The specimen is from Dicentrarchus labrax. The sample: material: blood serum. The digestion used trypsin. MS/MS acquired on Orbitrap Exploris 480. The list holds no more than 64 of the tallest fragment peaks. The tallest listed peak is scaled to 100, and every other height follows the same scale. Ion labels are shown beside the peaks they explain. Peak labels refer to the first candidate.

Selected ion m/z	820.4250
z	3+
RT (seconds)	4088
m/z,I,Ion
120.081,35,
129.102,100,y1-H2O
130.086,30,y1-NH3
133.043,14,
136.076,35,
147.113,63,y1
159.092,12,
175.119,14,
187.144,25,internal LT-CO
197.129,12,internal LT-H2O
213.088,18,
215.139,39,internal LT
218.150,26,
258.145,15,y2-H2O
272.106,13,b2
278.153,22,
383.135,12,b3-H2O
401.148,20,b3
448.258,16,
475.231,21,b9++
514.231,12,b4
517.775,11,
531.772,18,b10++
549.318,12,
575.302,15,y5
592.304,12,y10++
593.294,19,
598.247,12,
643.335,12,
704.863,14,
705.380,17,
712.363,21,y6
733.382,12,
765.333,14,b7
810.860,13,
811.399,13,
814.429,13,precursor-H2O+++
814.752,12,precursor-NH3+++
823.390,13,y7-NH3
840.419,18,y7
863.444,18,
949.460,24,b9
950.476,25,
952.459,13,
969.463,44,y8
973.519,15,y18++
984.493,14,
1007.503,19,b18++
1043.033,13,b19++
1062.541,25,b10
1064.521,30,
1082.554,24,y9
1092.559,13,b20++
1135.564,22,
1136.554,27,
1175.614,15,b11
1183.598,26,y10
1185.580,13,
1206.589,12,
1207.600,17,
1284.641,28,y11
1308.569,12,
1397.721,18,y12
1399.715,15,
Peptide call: C[+39.9949]KEIGGHLAILTTIEQHEAVEK (likely, 75%)
Precursor neutral mass: 2458.253 Da